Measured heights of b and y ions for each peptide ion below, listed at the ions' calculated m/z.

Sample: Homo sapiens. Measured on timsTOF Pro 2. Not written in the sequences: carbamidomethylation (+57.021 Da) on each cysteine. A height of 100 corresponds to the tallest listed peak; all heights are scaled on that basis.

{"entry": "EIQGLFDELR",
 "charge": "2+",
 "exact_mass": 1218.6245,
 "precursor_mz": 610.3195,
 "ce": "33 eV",
 "mzs": [243.134, 288.203, 417.246, 532.273, 679.341, 792.425, 849.446, 977.505],
 "intensities": [25, 100, 25, 95, 22, 45, 68, 47],
 "label": ["b2", "y2", "y3", "y4", "y5", "y6", "y7", "y8"]}

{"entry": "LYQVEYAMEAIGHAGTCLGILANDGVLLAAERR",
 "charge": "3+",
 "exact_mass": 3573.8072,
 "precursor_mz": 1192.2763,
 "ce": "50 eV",
 "mzs": [405.213, 492.801, 602.337, 633.324, 796.388, 867.425, 1104.089, 1127.508, 1132.600, 1198.545, 1224.661, 1289.182, 1354.702, 1390.221, 1471.752, 1536.274],
 "intensities": [56, 79, 38, 17, 46, 25, 100, 33, 33, 70, 83, 36, 17, 44, 70, 35],
 "label": ["b3", "y9++", "y5", "b5", "b6", "b7", "y21++", "b9", "y22++", "b10", "y24++", "y25++", "y26++", "y27++", "y28++", "y29++"]}

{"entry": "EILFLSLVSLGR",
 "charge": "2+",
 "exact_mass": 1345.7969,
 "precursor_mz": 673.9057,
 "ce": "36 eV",
 "mzs": [243.134, 345.224, 356.218, 432.257, 531.325, 644.409, 731.441, 816.487, 844.525, 991.594, 1104.678],
 "intensities": [67, 40, 11, 28, 28, 43, 100, 55, 51, 26, 64],
 "label": ["b2", "y3", "b3", "y4", "y5", "y6", "y7", "b7", "y8", "y9", "y10"]}

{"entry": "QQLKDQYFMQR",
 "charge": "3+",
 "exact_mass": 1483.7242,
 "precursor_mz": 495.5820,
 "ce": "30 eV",
 "mzs": [303.178, 434.218, 581.286, 613.330, 744.350, 872.408, 987.435, 1115.530],
 "intensities": [54, 87, 100, 33, 17, 61, 16, 28],
 "label": ["y2", "y3", "y4", "b5", "y5", "y6", "y7", "y8"]}